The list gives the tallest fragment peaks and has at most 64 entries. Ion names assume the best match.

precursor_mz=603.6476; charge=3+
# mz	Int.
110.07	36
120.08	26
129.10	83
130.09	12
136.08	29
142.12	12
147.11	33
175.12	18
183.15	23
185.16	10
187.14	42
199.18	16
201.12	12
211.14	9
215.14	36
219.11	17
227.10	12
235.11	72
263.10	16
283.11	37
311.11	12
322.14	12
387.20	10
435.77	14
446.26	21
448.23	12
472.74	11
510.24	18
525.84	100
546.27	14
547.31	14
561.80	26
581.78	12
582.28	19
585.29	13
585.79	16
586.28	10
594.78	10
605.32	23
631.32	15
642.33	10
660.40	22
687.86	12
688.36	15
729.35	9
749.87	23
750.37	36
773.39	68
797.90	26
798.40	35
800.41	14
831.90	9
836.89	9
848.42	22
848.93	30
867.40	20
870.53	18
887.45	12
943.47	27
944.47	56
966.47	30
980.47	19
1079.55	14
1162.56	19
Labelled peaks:
- 129.10: y(1)-18
- 130.09: y(1)-17
- 136.08: imm Y
- 147.11: y(1)
- 187.14: a(2)
- 201.12: y(2)-17
- 215.14: b(2)
- 581.78: y(10)^2
- 631.32: y(11)^2
- 687.86: y(12)^2
- 688.36: y(12)^2 M+1
- 797.90: y(14)^2
- 798.40: y(14)^2 M+1
- 848.42: y(15)^2
- 848.93: y(15)^2 M+1
- 1162.56: y(10)
Call: ITGYLVGTTDRWNNAK
Confidence: good, 90%
Other possibilities: none
Chemical formula: C80H125N23O25
Calculated monoisotopic mass: 1807.9217 Da
Precursor mass error: -0.4 ppm
Intensity explained: 29%
Backbone bonds with an ion: 6 of 15
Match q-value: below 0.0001
Precursor neutral mass: 1807.921 Da

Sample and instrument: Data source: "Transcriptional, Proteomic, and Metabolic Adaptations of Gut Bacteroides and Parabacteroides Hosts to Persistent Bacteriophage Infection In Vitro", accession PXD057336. Proteins were digested with trypsin. The spectra come from Orbitrap Exploris 480, and fragmentation was by HCD.